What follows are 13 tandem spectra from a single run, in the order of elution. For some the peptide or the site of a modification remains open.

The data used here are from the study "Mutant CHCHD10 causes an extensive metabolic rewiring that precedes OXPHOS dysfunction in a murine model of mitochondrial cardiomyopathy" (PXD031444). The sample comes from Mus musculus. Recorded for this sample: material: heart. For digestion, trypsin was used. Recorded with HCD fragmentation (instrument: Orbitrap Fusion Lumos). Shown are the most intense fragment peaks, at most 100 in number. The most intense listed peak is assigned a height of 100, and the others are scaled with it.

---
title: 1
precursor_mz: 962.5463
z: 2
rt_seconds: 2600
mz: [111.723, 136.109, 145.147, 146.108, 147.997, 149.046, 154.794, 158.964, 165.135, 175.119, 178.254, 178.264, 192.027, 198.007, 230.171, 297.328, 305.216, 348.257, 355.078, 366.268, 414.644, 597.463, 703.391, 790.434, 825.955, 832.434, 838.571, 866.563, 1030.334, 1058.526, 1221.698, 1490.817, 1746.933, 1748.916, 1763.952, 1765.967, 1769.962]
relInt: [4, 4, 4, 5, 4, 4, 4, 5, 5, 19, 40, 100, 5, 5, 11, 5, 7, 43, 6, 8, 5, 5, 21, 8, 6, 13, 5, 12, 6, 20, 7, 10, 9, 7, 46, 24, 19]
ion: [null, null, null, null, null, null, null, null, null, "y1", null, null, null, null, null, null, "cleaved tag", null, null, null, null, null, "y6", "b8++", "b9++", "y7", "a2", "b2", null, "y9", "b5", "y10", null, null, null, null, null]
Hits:
1. [+304.2071]-EK[+304.2071]PEETWAAVR [99%]
Calculated mass: 1923.0711 Da
Source protein: Catenin alpha-3 (Ctnna3, Q65CL1)
Protein's organism: Mus musculus
Neutral mass: 1923.078 Da

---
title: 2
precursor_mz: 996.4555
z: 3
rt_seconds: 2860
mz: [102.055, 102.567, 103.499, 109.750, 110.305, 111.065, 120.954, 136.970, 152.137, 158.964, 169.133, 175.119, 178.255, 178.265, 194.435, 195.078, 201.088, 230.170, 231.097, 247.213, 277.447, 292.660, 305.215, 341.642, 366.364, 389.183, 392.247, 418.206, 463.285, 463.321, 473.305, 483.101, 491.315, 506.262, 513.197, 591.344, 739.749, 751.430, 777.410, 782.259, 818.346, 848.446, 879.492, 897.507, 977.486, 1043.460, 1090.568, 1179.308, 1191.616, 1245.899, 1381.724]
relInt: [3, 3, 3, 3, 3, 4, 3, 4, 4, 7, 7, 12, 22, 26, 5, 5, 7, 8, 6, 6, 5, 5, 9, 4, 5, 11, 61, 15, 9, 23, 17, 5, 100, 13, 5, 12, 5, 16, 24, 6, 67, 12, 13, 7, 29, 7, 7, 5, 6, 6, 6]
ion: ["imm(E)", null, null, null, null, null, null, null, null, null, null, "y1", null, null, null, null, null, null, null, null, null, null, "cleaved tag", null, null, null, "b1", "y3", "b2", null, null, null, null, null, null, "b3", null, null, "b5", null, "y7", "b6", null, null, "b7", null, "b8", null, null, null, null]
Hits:
1. [+304.2071]-SAQGEAEIETEETEM[+15.9949]LTPGMDNER [90%]
Calculated mass: 2986.3344 Da
Source protein: Complement factor I (Cfi, Q61129)
Protein's organism: Mus musculus
Neutral mass: 2986.345 Da

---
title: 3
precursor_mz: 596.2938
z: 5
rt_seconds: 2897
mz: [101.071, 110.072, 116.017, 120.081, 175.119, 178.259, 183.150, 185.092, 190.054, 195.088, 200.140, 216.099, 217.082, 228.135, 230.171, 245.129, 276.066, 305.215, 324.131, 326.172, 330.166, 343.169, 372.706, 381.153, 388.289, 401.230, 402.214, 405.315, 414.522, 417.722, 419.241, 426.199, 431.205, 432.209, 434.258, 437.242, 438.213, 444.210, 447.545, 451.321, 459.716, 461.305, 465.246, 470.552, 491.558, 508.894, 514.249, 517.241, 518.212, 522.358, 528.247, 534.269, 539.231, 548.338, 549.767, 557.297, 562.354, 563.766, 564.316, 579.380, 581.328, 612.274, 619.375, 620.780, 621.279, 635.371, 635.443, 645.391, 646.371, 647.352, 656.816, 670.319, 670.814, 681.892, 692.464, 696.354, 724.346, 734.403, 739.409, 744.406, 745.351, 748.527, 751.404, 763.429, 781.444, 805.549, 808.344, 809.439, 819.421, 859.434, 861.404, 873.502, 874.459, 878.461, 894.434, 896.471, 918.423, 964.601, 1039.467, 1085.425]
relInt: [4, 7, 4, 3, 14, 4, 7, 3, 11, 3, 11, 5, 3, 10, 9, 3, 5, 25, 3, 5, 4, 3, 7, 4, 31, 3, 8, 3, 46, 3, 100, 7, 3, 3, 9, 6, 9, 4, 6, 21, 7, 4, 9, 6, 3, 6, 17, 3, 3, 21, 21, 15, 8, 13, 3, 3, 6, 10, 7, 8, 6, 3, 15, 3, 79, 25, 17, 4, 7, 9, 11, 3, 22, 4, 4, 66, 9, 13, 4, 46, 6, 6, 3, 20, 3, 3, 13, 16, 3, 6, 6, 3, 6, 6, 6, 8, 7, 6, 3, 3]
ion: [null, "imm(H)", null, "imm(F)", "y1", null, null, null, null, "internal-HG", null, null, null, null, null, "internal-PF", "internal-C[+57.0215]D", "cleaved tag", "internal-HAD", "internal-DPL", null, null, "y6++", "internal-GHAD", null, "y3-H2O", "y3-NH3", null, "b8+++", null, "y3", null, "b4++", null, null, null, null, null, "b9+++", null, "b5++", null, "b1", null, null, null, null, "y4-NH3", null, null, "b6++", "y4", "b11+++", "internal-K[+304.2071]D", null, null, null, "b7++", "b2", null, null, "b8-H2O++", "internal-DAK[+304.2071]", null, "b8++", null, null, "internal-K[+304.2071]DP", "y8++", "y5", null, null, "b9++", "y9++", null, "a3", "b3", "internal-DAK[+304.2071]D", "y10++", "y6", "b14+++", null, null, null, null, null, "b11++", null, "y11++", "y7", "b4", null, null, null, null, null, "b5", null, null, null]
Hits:
1. [+304.2071]-C[+57.0215]VC[+57.0215]HGHADVC[+57.0215]DAK[+304.2071]DPLDPFR [99%]
Calculated mass: 2976.4290 Da
Source protein: Laminin subunit alpha-5 (Lama5, Q61001)
Protein's organism: Mus musculus
Neutral mass: 2976.433 Da

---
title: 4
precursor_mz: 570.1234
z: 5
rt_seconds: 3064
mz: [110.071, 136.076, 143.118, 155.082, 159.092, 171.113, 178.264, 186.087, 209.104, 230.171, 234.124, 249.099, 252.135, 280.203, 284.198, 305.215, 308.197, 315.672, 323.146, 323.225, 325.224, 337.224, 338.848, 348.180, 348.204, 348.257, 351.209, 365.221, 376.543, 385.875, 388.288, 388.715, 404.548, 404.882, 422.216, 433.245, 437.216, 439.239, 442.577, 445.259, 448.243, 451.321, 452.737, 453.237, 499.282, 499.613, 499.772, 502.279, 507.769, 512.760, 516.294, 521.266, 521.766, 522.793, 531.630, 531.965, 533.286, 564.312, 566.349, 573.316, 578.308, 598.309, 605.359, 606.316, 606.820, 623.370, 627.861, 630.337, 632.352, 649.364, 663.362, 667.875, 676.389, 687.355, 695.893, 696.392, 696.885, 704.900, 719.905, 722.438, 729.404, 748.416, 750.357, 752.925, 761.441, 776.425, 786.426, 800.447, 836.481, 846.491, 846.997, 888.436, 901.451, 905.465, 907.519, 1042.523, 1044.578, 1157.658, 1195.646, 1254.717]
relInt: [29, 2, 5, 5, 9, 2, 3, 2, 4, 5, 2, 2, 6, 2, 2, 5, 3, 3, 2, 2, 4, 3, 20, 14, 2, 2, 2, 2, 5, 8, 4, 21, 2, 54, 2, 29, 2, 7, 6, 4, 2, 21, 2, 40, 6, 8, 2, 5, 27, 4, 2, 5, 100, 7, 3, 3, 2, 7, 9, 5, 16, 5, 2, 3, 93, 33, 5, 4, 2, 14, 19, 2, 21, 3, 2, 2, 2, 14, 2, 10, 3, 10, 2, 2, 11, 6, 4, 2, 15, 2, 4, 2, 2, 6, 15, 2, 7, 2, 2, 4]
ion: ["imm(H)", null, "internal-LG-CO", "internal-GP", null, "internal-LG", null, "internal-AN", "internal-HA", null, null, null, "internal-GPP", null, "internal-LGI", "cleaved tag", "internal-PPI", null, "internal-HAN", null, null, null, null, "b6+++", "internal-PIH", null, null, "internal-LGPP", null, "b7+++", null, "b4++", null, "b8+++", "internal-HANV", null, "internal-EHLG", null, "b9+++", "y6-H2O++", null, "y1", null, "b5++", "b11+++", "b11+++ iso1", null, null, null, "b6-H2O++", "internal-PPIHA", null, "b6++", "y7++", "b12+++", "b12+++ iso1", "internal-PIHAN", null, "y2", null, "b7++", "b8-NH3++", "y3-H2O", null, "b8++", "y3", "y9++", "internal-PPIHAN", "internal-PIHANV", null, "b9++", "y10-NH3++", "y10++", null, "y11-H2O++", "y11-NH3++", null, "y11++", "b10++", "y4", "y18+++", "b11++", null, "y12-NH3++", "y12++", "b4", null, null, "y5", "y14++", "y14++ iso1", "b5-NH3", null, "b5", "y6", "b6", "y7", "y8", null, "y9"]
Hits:
1. [+304.2071]-RAEDEHLGILGPPIHANVGDK[+304.2071] [99%]
Calculated mass: 2845.5696 Da
Source protein: Ceruloplasmin (Cp, Q61147)
Protein's organism: Mus musculus
Neutral mass: 2845.581 Da

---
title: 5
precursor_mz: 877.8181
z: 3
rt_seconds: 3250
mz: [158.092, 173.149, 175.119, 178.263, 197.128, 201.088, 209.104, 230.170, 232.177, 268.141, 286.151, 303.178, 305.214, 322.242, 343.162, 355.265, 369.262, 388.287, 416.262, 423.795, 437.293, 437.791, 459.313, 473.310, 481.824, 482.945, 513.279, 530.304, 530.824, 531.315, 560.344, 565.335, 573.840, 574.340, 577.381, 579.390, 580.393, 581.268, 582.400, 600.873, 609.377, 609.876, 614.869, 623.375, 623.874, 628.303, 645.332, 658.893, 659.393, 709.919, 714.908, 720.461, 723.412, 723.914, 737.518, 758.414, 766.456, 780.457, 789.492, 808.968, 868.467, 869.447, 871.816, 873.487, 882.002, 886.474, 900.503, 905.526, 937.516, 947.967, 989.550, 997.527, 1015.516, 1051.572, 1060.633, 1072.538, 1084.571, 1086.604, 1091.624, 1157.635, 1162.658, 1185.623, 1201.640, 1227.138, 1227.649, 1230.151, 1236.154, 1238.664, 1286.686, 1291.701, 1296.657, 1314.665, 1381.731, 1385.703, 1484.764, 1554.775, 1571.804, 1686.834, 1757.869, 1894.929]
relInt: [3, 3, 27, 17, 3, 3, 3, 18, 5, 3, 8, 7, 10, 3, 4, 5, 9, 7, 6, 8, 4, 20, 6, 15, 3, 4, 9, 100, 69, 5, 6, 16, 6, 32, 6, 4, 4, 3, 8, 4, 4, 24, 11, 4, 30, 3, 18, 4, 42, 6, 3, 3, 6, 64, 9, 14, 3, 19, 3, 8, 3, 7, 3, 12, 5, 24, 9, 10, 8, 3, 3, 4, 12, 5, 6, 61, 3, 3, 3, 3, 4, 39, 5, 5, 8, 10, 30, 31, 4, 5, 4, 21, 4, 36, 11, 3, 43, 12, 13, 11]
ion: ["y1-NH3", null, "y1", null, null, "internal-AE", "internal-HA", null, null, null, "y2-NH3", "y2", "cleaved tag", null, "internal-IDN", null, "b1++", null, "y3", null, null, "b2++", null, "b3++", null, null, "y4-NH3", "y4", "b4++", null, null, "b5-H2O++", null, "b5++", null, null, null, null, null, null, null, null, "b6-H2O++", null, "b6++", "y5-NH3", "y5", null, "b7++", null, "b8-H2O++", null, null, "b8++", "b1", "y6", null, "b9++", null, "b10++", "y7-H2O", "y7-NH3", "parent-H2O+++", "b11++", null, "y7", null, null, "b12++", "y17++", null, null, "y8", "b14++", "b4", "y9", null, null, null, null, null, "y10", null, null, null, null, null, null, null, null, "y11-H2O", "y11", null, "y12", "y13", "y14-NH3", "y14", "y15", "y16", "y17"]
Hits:
1. [+304.2071]-K[+304.2071]HADSVAELGEQIDNLQR [99%]
Calculated mass: 2630.4273 Da
Neutral mass: 2630.432 Da

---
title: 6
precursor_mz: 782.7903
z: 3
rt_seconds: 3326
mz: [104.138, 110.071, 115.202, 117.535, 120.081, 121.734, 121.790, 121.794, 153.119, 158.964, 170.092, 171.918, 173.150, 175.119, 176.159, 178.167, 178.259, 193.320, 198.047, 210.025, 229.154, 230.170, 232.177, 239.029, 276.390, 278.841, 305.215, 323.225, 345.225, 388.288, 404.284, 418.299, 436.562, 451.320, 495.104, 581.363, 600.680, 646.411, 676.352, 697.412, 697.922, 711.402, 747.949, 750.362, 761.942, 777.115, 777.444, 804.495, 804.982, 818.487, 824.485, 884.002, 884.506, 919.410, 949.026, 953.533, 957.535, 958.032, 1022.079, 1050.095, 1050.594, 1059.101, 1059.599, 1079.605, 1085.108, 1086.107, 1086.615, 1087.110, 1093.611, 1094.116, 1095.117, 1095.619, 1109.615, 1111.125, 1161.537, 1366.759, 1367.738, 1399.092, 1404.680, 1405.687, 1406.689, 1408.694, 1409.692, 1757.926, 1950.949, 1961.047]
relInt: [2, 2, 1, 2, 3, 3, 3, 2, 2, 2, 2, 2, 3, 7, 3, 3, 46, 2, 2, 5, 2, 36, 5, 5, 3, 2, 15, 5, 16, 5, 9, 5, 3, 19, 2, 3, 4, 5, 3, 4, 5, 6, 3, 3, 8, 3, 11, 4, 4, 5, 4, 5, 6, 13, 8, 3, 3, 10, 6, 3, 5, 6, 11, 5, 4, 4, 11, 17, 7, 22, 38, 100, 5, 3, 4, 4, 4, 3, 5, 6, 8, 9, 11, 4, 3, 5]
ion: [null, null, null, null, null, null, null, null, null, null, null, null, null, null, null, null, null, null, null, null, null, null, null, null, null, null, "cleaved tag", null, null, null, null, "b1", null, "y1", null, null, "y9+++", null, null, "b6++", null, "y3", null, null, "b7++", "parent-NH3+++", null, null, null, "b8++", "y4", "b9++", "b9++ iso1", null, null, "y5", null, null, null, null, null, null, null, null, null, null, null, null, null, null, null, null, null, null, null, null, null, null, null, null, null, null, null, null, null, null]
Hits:
1. [+304.2071]-IEREK[+304.2071]EELMEK[+304.2071] [90%]
Calculated mass: 2345.3446 Da
Source protein: Moesin (Msn, P26041)
Protein's organism: Mus musculus
Neutral mass: 2345.349 Da

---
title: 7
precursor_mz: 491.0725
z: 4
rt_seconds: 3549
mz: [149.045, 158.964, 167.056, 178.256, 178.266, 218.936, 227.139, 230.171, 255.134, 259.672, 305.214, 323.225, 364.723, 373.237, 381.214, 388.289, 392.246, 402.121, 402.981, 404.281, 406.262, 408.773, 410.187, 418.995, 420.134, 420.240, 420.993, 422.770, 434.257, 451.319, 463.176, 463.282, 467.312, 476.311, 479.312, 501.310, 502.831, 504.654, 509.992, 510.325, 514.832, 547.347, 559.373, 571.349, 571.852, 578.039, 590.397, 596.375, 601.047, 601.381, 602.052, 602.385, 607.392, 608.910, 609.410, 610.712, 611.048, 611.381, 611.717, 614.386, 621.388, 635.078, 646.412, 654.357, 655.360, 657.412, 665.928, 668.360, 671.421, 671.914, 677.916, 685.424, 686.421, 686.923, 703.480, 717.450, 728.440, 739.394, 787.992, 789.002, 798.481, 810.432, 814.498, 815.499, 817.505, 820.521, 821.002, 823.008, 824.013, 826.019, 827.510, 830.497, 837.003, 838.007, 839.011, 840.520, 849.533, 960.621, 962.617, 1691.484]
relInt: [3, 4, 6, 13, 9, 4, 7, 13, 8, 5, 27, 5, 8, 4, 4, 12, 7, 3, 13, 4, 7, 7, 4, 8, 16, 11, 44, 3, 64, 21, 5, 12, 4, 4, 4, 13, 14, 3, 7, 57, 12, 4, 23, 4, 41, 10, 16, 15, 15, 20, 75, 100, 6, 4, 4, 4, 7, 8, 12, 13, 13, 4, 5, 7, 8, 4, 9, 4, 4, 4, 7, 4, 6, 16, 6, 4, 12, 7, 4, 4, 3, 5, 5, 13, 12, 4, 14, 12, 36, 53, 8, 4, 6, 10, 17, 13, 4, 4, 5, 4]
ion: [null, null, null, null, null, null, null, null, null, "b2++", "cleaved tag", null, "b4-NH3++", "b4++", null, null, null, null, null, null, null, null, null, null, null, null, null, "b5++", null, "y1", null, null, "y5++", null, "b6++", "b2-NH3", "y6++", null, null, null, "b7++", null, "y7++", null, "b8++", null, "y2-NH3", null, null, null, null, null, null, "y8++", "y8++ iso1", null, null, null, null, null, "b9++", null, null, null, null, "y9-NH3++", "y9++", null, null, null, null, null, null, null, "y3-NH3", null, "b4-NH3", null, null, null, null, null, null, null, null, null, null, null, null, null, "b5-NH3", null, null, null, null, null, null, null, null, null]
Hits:
1. [+304.2071]-GRLNVLANVIRK[+304.2071] [99%]
Calculated mass: 1960.2555 Da
Neutral mass: 1960.261 Da

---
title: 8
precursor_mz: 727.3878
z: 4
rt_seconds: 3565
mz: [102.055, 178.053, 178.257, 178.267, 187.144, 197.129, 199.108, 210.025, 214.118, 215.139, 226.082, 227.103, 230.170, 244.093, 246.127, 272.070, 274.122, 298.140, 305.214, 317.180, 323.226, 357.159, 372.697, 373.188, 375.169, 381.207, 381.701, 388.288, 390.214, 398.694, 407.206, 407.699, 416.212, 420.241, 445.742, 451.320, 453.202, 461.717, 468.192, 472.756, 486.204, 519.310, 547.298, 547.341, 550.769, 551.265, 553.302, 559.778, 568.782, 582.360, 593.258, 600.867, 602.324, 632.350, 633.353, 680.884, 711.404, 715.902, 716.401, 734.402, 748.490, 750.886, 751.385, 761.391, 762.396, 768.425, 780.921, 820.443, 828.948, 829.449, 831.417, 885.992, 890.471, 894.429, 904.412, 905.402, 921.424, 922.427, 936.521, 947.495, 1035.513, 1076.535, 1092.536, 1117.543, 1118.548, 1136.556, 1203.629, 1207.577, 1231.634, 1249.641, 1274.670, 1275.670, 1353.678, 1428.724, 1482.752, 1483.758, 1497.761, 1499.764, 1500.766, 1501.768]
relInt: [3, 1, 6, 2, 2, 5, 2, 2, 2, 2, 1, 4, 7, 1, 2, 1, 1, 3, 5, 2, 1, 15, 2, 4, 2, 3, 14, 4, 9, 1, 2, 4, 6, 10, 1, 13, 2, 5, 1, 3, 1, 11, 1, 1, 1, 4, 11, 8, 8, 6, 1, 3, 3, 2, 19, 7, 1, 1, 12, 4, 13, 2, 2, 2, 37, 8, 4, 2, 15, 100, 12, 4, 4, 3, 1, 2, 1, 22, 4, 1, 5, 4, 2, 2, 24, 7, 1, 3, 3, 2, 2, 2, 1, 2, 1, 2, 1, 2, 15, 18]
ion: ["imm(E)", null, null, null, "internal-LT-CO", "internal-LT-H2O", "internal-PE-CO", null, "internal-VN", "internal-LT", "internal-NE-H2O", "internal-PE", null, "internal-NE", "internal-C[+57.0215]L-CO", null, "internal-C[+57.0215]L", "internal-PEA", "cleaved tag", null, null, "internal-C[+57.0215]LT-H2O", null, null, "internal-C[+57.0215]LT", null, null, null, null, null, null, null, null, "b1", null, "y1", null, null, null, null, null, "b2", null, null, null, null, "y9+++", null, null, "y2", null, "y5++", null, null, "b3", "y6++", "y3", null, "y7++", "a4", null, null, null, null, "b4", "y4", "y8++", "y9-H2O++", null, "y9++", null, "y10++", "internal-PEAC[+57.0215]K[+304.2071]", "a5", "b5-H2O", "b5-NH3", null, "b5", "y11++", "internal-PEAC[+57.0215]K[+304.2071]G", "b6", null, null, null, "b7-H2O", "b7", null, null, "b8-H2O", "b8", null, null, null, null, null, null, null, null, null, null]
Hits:
1. [+304.2071]-DVNEC[+57.0215]LTIPEAC[+57.0215]K[+304.2071]GEMK[+304.2071] [99%]
Calculated mass: 2905.5169 Da
Source protein: EGF-containing fibulin-like extracellular matrix protein 2 (Efemp2, Q9WVJ9)
Protein's organism: Mus musculus
Neutral mass: 2905.522 Da

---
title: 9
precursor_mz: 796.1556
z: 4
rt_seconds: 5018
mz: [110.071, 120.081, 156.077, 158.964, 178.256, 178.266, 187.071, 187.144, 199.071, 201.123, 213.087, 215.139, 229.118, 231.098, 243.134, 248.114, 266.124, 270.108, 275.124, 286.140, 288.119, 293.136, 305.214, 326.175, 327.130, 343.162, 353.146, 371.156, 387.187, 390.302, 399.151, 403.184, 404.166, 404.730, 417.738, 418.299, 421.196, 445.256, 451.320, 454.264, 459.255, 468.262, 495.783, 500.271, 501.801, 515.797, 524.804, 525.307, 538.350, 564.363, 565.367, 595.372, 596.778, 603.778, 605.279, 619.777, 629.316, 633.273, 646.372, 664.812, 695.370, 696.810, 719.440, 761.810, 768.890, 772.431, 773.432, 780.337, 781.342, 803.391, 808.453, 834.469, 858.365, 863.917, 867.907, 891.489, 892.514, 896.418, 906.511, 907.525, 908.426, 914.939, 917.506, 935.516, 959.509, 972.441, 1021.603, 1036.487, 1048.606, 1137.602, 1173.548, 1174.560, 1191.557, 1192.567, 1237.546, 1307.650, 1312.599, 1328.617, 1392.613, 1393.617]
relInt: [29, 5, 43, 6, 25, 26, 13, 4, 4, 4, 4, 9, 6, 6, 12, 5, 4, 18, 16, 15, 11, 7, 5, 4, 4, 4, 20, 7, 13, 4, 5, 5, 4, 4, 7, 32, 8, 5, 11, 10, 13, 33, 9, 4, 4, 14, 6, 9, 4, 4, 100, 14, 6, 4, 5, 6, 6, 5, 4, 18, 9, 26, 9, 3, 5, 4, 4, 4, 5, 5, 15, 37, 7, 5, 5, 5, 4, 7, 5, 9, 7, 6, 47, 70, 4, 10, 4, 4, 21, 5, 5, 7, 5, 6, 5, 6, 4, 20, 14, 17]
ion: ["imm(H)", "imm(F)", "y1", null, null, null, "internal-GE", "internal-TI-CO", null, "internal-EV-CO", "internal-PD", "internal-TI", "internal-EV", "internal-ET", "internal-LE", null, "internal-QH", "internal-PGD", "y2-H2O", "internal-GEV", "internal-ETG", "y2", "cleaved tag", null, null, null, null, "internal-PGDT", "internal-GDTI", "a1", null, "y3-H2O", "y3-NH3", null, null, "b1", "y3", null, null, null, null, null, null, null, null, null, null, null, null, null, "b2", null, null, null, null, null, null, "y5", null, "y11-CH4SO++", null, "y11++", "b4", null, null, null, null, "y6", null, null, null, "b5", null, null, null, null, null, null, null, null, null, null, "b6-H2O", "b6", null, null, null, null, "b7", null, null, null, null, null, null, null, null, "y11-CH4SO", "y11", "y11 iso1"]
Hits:
1. [+304.2071]-IFPGDTILETGEVIPPM[+15.9949]RDFPDQHH [99%]
Calculated mass: 3180.5875 Da
Source protein: NADH dehydrogenase [ubiquinone] 1 beta subcomplex subunit 6 (Ndufb6, Q3UIU2)
Protein's organism: Mus musculus
Neutral mass: 3180.593 Da
Another precursor seems to contribute: [+304.2071]-GADFLVTEVENGGSLGSK[+304.2071] [z=3] - y1 451.320, y2 538.350, y3 595.372, b4 695.370, b5 808.453, b6 907.525

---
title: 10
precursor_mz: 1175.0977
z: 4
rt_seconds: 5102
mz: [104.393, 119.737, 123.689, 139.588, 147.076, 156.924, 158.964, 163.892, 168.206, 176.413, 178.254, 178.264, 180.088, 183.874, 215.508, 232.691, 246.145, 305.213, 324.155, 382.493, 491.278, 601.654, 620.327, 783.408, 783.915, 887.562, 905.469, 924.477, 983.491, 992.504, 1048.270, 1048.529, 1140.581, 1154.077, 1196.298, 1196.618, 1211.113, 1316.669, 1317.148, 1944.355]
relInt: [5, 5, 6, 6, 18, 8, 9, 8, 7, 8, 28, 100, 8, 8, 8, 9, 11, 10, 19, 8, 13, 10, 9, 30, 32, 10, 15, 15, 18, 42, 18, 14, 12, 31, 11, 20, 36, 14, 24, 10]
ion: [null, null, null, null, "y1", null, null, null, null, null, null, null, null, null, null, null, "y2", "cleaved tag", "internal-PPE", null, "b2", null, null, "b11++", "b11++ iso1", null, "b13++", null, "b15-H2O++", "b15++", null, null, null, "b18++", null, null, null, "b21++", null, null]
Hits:
1. [+304.2071]-ADDTFEALRIEPFSSPPELPDVM[+15.9949]K[+304.2071]PQDSGGSANEQAVQ [60%]
2. something unlisted [40%]
Neutral mass: 4696.362 Da

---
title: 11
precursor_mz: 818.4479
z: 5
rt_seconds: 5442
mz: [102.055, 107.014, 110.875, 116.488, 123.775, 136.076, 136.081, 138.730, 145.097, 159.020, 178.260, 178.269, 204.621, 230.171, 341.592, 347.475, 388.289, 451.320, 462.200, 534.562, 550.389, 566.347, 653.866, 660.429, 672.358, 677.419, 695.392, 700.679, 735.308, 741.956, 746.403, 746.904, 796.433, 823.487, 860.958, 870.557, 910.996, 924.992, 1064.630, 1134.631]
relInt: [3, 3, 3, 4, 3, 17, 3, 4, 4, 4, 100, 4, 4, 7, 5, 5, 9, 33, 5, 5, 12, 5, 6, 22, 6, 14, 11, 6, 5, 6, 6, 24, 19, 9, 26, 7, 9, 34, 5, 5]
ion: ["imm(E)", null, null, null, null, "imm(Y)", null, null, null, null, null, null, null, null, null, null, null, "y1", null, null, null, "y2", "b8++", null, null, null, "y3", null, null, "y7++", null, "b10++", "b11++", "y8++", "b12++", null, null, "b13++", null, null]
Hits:
1. [+304.2071]-YELELRPTGEVEQYSATATYELLK[+304.2071]EDK[+304.2071] [90%]
Calculated mass: 4087.1823 Da
Source protein: Apolipoprotein B-100 (Apob, E9Q414)
Protein's organism: Mus musculus
Neutral mass: 4087.203 Da

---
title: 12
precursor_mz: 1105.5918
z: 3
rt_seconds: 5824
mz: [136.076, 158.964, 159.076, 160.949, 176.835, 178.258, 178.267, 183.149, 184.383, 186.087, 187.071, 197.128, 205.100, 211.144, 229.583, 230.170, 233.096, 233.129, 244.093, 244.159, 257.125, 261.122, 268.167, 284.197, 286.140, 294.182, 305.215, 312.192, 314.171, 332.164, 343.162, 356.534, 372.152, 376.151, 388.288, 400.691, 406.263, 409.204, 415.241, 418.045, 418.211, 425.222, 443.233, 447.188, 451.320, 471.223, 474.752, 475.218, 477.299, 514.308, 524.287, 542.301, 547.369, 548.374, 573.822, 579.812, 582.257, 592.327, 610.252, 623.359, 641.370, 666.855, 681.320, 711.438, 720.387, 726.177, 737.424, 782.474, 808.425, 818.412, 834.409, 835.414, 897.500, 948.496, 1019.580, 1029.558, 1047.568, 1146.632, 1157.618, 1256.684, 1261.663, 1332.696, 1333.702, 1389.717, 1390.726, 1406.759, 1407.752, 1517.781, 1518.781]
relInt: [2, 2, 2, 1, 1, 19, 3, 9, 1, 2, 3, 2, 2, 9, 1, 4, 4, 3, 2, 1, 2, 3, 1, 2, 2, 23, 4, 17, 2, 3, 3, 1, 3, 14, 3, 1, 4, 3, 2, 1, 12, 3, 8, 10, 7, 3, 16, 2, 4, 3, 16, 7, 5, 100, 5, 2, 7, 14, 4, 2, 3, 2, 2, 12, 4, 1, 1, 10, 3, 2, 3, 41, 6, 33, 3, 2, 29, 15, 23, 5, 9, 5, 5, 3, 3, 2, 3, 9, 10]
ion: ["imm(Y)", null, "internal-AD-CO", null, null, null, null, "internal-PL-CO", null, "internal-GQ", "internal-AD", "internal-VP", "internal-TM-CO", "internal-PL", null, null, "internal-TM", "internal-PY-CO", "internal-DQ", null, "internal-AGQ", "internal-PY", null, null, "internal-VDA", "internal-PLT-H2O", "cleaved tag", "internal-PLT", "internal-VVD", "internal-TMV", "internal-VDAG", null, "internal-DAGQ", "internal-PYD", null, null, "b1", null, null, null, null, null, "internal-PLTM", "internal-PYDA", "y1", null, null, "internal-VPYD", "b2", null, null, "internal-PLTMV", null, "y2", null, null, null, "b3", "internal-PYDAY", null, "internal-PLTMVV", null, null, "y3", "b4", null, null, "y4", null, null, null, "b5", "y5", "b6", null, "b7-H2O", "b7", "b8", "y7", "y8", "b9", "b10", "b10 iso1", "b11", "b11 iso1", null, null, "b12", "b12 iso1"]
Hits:
1. [+304.2071]-TADQDLVVDAGQPLTMVVPYDAYPK[+304.2071] [99%]
Calculated mass: 3313.7401 Da
Source protein: Titin (Ttn, A2ASS6)
Protein's organism: Mus musculus
Neutral mass: 3313.754 Da

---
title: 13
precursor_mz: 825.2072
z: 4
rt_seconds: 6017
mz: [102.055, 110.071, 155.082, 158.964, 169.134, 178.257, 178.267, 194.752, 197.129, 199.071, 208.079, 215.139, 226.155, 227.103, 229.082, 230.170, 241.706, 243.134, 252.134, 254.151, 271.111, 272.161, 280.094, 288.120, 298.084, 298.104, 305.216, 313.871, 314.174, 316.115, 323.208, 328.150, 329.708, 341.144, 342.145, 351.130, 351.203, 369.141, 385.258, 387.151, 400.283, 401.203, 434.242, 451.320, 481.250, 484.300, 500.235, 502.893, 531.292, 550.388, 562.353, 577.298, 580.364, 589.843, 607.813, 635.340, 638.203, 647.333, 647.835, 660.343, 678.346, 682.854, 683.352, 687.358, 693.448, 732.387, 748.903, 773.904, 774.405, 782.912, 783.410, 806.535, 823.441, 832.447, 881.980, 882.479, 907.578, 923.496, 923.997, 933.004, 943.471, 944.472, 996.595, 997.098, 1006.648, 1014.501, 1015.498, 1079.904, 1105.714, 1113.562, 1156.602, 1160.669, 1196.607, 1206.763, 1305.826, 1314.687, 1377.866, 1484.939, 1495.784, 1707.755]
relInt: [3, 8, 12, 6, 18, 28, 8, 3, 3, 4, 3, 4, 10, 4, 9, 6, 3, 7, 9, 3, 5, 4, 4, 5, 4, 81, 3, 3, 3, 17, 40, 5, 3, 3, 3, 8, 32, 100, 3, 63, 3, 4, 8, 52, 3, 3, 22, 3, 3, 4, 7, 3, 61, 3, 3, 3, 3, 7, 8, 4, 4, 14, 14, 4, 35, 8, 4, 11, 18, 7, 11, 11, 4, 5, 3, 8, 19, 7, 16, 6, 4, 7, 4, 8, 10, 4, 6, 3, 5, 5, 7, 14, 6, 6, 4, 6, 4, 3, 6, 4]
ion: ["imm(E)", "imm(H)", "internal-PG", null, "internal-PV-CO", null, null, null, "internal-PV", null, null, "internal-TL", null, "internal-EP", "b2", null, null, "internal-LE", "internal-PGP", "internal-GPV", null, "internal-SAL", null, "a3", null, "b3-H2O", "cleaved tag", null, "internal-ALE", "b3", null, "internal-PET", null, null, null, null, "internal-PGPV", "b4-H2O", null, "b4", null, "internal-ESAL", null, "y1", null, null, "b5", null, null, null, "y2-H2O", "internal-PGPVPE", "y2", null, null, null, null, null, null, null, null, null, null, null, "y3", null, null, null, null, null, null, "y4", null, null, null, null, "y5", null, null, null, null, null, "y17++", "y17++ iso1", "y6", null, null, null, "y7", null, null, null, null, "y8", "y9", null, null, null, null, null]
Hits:
1. [+42.0106]-GESALEPGPVPETPAGGPVHAVTVVTLLEK[+304.2071] [90%]
Calculated mass: 3296.7829 Da
Source protein: Caveolae-associated protein 3 (Cavin3, Q91VJ2)
Protein's organism: Mus musculus
Neutral mass: 3296.800 Da